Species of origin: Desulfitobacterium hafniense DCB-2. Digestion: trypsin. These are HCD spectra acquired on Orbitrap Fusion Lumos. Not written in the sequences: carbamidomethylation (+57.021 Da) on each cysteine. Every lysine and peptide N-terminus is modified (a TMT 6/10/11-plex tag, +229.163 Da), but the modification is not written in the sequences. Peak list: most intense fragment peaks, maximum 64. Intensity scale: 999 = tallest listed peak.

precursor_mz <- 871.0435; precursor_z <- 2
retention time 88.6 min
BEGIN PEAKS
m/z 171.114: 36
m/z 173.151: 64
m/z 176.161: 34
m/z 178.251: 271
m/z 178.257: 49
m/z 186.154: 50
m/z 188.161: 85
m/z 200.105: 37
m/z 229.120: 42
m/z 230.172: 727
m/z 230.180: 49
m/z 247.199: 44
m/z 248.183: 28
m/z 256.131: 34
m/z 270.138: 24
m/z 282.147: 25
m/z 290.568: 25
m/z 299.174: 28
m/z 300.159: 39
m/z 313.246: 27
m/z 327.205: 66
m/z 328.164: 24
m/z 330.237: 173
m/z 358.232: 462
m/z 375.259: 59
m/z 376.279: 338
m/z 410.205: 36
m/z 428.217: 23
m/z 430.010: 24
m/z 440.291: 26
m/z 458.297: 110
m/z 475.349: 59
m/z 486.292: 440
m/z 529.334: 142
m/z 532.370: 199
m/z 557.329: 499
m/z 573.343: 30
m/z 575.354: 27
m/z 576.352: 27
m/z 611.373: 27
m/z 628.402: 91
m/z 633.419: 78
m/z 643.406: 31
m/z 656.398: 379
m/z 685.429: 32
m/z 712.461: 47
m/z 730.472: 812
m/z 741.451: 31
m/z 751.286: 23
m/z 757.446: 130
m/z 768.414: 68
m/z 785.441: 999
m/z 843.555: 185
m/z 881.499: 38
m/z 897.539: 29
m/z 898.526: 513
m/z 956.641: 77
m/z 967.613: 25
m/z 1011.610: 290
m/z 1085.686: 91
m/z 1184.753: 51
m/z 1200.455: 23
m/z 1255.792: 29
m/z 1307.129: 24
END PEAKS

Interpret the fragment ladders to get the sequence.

The neutral mass is 1740.072 Da for the 2+ precursor at m/z 871.0435.

y-ion ladder, read starting at the C-terminus, from H2O plus a proton (19.018):
y1 376.279: +357.261 = K(+229.16)
y2 475.349: +99.070 = V
y3 532.370: +57.021 = G
y4 633.419: +101.049 = T
y5 730.472: +97.053 = P
y6 843.555: +113.083 = L/I
y7 956.641: +113.086 = L/I
y8 1085.686: +129.045 = E
y9 1184.753: +99.067 = V
y10 1255.792: +71.039 = A
From the last y ion to the intact peptide (MH+): 485.29 = a mass that would fit Q + Q, after taking off the terminal +229.16

Take a proton (1.007) as the start and read the b series from the N-terminus:
b1 358.232: +357.225 = Q with the terminal +229.16
b2 486.292: +128.060 = Q
b3 557.329: +71.037 = A
b4 656.398: +99.069 = V
b5 785.441: +129.043 = E
b6 898.526: +113.085 = L/I
b7 1011.610: +113.084 = L/I

QQAVEILPTGVK is the matched peptide, and its calculated mass is 1740.055 Da. The mass differences alone cannot distinguish L from I.

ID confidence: secure, 99%
Annotation:
  171.114 int(AV)
  200.105 int(QA)
  229.120 int(VE)
  230.172 intact tag
  256.131 int(PTG)
  282.147 int(AVE-H2O)
  299.174 int(QAV)
  300.159 int(AVE)
  330.237 a1
  358.232 b1
  376.279 y1
  428.217 int(QAVE)
  458.297 a2
  475.349 y2
  486.292 b2
  529.334 a3
  532.370 y3
  557.329 b3
  628.402 y10++
  633.419 y4
  656.398 b4
  712.461 y5-H2O
  730.472 y5
  757.446 a5
  768.414 b5-NH3
  785.441 b5
  843.555 y6
  881.499 b6-NH3
  898.526 b6
  956.641 y7
  1011.610 b7
  1085.686 y8
  1184.753 y9
  1255.792 y10